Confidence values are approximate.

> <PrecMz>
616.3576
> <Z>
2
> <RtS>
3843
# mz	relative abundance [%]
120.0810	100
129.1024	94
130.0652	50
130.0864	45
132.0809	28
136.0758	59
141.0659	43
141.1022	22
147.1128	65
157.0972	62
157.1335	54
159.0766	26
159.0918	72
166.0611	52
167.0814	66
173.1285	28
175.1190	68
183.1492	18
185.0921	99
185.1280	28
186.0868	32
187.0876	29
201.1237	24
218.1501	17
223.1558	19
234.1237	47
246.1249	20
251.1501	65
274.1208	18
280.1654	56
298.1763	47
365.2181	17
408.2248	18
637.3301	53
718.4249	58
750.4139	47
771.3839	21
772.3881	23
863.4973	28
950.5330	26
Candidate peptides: {"IAPSILSANFAK": "50%", "LAPSILSANFAK": "50%"}
These differ only by I and L, which have the same mass.
Observed mass: 1230.701 Da
Fragment matches (best match): 120.08 immonium F, 129.10 y1-H2O, 130.09 y1-NH3, 147.11 y1, 157.13 a2, 185.13 b2, 201.12 y2-NH3, 218.15 y2, 280.17 int(PSI-H2O), 298.18 int(PSI), 365.22 y3, 637.33 y6, 750.41 y7, 863.50 y8, 950.53 y9

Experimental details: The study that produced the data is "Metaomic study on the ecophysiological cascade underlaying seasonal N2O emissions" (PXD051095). Long-term metaproteomics, resolved with metagenomes, was combined with ex situ kinetic tests to study the ecophysiology of a nitrous oxide (N2O)-emitting wastewater treatment plant community across seasons. The aim was to find the environmental and operational triggers of nitrification imbalance that lead to N2O emissions. Runs are activated sludge biomass samples collected over time. Digestion: trypsin. Note that the data were acquired on Q Exactive Plus with HCD fragmentation.